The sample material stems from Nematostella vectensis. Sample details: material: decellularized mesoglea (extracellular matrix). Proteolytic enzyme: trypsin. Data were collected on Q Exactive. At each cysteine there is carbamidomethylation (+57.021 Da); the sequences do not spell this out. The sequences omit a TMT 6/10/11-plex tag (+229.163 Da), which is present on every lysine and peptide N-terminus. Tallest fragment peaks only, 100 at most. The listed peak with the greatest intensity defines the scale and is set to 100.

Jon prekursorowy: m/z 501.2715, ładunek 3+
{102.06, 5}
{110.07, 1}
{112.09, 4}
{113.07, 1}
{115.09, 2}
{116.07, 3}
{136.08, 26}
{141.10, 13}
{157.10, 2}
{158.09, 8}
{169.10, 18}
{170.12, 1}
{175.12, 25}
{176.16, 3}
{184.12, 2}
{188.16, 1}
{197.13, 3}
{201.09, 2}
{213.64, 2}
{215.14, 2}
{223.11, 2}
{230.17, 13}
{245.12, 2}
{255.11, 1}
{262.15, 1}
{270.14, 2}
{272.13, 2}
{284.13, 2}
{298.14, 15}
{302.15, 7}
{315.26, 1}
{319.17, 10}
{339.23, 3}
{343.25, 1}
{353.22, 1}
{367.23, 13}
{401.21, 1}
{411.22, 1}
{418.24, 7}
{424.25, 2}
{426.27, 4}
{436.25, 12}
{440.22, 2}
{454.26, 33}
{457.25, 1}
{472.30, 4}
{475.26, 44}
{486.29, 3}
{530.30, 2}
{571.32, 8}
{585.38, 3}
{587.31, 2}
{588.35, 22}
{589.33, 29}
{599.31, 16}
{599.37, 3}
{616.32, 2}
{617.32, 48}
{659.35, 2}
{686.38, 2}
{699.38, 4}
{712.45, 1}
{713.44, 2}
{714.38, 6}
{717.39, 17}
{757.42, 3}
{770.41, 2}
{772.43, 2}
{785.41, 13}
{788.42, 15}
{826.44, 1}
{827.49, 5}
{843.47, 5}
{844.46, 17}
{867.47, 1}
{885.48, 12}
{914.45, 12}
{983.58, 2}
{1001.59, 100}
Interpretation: HSYPAEIGVGSR (prob. 0.99)
Molecular formula: C63[13C]4H105N18[15N]O20 | Mass error: +2.6 ppm | Cleavages seen: 11 of 11 | Protein: ZP domain-containing protein (NEMVEDRAFT_v1g245496, A7SIJ9) | Protein positions: 185-196 | Protein's organism: Nematostella vectensis | Measured neutral mass: 1500.793 Da | Residues whose order the peaks leave open: none
Interpreted peaks:
imm(E)	102.06
imm(H)	110.07
imm(R-NH3)	112.09
imm(Y)	136.08
internal PA-CO	141.10
internal GV	157.10
y1-NH3	158.09
internal PA	169.10
y1	175.12
b1++	184.12
internal AE	201.09
tag ion	230.17
y2-NH3	245.12
y2	262.15
internal PAE	298.14
y3-NH3	302.15
y3	319.17
a1	339.23
b1	367.23
y4-NH3	401.21
internal PAEI	411.22
y4	418.24
a2	426.27
b2-H2O	436.25
b2	454.26
y5-H2O	457.25
y5	475.26
y6-NH3	571.32
y6	588.35
a3	589.33
b3-H2O	599.31
b3	617.32
a4	686.38
y7-H2O	699.38
b4	714.38
y7	717.39
a5	757.42
y8-H2O	770.41
b5	785.41
y8	788.42
y9-H2O	867.47
y9	885.48
b6	914.45